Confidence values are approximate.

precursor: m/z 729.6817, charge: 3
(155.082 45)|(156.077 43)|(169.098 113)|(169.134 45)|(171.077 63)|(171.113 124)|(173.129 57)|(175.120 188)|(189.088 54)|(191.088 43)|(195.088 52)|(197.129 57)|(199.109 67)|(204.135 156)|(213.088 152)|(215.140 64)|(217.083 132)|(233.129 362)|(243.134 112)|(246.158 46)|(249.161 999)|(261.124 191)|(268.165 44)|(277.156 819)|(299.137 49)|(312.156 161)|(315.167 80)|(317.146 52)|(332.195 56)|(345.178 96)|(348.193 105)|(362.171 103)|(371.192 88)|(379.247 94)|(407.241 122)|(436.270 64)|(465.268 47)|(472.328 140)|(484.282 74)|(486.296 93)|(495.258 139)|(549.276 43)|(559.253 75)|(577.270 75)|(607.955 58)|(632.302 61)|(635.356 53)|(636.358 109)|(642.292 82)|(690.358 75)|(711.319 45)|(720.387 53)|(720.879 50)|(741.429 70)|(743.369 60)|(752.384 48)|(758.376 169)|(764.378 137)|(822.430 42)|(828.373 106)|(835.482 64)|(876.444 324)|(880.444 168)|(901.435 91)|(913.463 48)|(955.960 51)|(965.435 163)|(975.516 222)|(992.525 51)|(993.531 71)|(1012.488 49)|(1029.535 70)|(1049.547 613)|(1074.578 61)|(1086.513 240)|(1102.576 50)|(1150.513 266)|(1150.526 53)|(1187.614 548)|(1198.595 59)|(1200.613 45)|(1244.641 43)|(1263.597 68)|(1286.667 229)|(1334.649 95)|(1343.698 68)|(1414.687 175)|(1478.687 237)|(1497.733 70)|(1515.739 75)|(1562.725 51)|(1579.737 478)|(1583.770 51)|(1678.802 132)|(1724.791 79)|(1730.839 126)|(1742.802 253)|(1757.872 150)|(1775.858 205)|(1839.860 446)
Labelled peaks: 204.14 is y2+, 249.16 is a2+, 277.16 is b2+, 315.17 is y3-NH3+, 317.15 is int(TGSA), 332.20 is y3+, 348.19 is b3+, 362.17 is int(PYT), 495.26 is y4+, 632.30 is y10++, 642.29 is y5+, 764.38 is b14-H2O++, 828.37 is y6+, 901.44 is y7-CH4SO+, 965.44 is y7+, 1012.49 is y18++, 1086.51 is y9-CH4SO+, 1150.51 is y9+, 1263.60 is y10+, 1414.69 is y13-CH4SO+, 1478.69 is y13+, 1515.74 is y14-CH4SO+, 1579.74 is y14+, 1678.80 is y15-CH4SO+, 1724.79 is y15-H2O+, 1742.80 is y15+, 1775.86 is y16-CH4SO+, 1839.86 is y16+
Suggested sequence: YLAPYTGSAIGQHWM(+15.99)YQGK
How sure: 0.99
Error: -1.0 ppm | Explained intensity: 44% | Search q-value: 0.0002 | Organism: Streptomyces rimosus | Observed mass: 2186.023 Da | Residues whose order the peaks leave open: G7-A9, G11-Q12, G18-K19

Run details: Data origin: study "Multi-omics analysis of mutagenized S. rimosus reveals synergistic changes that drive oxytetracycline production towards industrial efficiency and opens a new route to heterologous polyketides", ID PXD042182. This sample is of Streptomyces rimosus subsp. rimosus origin. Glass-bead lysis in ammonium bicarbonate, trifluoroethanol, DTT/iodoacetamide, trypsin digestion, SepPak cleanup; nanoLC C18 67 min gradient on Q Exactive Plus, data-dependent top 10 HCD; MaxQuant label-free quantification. Digest: trypsin. Peaks come from MaxQuant's processed lists, in which most multiply charged fragments are given as 1+.